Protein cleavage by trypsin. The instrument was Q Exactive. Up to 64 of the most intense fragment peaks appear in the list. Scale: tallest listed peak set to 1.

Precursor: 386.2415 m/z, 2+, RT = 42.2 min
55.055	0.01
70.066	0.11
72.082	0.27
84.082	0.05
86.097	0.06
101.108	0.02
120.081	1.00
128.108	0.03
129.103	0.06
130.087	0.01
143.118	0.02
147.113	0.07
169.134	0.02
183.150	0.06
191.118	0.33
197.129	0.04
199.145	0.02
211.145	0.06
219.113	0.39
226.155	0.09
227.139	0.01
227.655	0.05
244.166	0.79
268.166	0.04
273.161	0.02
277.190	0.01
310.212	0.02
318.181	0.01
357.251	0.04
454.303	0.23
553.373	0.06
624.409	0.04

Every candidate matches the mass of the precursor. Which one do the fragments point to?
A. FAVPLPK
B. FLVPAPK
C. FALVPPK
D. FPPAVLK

The answer is A.

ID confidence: almost certain
Fragment ions:
147.113  y1+
244.166  y2+
357.251  y3+
454.303  y4+
227.655  y4++
553.373  y5+
277.190  y5++
624.409  y6+
219.113  b2+
318.181  b3+
129.103  y1-H2O+
130.087  y1-NH3+
226.155  y2-H2O+
227.139  y2-NH3+
191.118  a2+
169.134  VP-CO internal
183.150  PL-CO internal
197.129  VP internal
211.145  PL internal
268.166  AVP internal
310.212  VPL internal
70.066  imm P
72.082  imm V
84.082  imm K-NH3
86.097  imm L/I
101.108  imm K
120.081  imm F